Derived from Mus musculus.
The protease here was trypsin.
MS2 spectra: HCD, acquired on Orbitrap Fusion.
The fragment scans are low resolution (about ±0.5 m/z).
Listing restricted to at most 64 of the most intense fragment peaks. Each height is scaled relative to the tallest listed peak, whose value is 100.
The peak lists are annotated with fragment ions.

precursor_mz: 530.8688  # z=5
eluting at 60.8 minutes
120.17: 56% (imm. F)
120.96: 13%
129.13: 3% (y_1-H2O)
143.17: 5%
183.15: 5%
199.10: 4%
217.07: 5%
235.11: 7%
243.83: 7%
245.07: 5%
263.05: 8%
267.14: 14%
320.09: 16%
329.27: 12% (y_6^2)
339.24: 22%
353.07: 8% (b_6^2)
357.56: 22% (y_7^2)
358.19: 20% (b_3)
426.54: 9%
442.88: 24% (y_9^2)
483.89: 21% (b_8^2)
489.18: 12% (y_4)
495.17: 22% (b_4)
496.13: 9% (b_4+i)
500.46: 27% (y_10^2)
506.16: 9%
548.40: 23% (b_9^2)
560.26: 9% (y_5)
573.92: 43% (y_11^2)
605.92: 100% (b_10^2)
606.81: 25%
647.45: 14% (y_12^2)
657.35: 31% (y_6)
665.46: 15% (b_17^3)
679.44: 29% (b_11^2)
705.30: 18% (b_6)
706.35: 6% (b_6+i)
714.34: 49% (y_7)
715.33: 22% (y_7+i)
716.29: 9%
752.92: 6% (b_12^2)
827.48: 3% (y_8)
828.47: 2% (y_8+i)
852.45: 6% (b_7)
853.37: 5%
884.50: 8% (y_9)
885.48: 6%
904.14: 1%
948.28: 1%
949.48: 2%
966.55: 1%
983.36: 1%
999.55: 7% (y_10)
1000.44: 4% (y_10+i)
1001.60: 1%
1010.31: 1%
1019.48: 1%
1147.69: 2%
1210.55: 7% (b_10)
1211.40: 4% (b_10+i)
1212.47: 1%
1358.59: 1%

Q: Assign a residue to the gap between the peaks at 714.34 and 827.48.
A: The match is leucine or isoleucine (L/I): gap 113.14, residue mass 113.08.

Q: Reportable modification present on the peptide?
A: No reportable modification.

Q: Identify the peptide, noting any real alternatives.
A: NSRHPIFNEDFFFDGLGPASVRK
Assignment confidence: 99%

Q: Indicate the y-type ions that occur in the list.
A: y4, y5, y6, y7, y8, y9, y10, y11 and y12.

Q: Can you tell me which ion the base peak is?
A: The m/z 605.92 peak is b_10^2, meaning the first 10 residues (NSRHPIFNED), charge 2+.

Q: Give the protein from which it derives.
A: C2 calcium-dependent domain-containing protein 4C (C2cd4c, Q5HZI2), residues 363 to 385.

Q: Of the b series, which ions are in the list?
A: b3, b4, b6, b7, b8, b9, b10, b11, b12 and b17.